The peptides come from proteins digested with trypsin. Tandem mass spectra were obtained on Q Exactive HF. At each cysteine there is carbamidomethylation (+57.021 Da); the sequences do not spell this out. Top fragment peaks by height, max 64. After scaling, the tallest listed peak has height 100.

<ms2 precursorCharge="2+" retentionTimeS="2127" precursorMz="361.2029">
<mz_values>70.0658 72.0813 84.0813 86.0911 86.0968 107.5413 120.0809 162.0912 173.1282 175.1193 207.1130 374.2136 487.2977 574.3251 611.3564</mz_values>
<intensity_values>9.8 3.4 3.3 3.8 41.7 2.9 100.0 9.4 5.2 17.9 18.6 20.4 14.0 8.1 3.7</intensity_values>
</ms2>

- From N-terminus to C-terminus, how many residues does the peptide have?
  Residues: 7.

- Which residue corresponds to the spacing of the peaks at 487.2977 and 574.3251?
  gap=87.0274; residue=serine (S); residue mass=87.0320

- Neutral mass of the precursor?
  720.391 Da, calculated as (m/z − 1.00728) × 2.

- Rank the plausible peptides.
  FSLGAAR [very strong, 99%]

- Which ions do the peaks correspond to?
  175.1193,y1
374.2136,y4
487.2977,y5
574.3251,y6
207.1130,a2
86.0968,imm. L/I
120.0809,imm. F

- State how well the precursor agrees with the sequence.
  Against the calculated m/z of 361.2032, the error is -0.9 ppm.

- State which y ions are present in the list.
  y1, y4, y5 and y6.